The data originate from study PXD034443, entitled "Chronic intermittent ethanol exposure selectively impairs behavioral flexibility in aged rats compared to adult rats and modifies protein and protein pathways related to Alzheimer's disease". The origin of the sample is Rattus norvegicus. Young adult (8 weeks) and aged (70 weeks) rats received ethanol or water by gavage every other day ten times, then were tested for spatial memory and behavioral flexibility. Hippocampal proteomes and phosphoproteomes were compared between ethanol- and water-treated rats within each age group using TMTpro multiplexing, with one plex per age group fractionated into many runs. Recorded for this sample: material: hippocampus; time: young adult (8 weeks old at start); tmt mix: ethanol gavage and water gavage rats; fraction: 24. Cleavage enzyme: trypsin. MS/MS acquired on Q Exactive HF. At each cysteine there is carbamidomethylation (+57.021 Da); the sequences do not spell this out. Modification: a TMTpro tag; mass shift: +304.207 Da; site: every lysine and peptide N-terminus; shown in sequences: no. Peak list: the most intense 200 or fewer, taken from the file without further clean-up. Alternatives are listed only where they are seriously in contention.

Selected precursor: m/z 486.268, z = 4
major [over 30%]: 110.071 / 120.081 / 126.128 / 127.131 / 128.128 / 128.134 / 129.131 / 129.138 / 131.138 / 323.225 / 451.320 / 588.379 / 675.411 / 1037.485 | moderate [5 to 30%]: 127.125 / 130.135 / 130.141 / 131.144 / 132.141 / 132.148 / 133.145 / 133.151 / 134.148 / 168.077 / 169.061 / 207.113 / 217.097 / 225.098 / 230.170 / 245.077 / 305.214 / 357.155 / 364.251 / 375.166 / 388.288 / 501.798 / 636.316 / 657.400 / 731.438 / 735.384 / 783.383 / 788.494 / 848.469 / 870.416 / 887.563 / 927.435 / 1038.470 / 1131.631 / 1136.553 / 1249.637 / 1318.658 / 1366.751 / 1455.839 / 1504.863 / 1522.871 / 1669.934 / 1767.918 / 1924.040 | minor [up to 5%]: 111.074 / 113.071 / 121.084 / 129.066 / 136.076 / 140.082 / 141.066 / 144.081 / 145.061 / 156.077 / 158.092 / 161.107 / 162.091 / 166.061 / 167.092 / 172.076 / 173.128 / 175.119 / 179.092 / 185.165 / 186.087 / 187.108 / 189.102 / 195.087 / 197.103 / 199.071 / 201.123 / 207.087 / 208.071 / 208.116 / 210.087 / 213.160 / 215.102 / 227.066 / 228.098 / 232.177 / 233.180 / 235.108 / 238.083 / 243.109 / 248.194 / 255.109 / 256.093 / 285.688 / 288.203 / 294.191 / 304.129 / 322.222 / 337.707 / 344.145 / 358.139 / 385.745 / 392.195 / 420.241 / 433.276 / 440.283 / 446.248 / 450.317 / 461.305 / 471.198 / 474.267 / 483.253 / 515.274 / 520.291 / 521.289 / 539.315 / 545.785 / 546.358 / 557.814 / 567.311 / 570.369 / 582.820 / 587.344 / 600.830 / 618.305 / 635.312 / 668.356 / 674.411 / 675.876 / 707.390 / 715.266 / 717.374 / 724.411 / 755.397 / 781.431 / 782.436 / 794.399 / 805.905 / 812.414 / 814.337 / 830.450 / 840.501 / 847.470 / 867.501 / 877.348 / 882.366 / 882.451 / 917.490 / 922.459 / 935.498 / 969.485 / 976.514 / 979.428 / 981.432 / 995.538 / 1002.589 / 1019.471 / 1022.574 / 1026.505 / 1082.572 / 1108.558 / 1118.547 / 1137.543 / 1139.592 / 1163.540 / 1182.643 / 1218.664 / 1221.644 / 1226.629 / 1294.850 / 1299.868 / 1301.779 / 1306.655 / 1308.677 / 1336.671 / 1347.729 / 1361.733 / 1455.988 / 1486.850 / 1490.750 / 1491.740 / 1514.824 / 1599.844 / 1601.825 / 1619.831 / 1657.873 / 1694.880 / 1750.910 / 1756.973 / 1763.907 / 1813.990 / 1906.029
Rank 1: QGSFSEDVISHK [very strong]
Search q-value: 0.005
Protein's organism: Rattus norvegicus
Neutral mass: 1941.043 Da
Order taken from the database: G2-F4
Peak annotations:
y_1	451.320
y_2	588.379
y_3	675.411
y_4	788.494
y_5	887.563
y_6	1002.589
y_6++	501.798
y_7	1131.631
y_8	1218.664
y_11++	755.397
b_1	433.276
b_11	1491.740
y_2-H2O	570.369
y_3-H2O	657.400
y_4-H2O++	385.745
y_8-H2O++	600.830
y_9-H2O	1347.729
b_5-NH3	794.399
b_6-H2O	922.459
b_7-H2O	1037.485
b_7-NH3	1038.470
b_8-H2O	1136.553
b_9-H2O	1249.637
b_10-H2O	1336.671
int(GS)	145.061
int(IS-CO)	173.128
int(VI-CO)	185.165
int(DV-CO)	187.108
int(SH-CO)	197.103
int(IS)	201.123
int(SH-H2O)	207.087
int(SF-CO)	207.113
int(VI)	213.160
int(DV)	215.102
int(SF-H2O)	217.097
int(SH)	225.098
int(ED-H2O)	227.066
int(SF)	235.108
int(ED)	245.077
int(EDV)	344.145
imm. H	110.071
imm. F	120.081
tag ion	305.214
reporter ion	126.128
reporter ion	127.125
reporter ion	127.131
reporter ion	128.128
reporter ion	128.134
reporter ion	129.131
reporter ion	129.138
reporter ion	130.135
reporter ion	130.141
reporter ion	131.138
reporter ion	131.144
reporter ion	132.141
reporter ion	132.148
reporter ion	133.145
reporter ion	133.151
reporter ion	134.148
imm. H isotope	111.074
imm. F isotope	121.084
int(SF-CO) isotope	208.116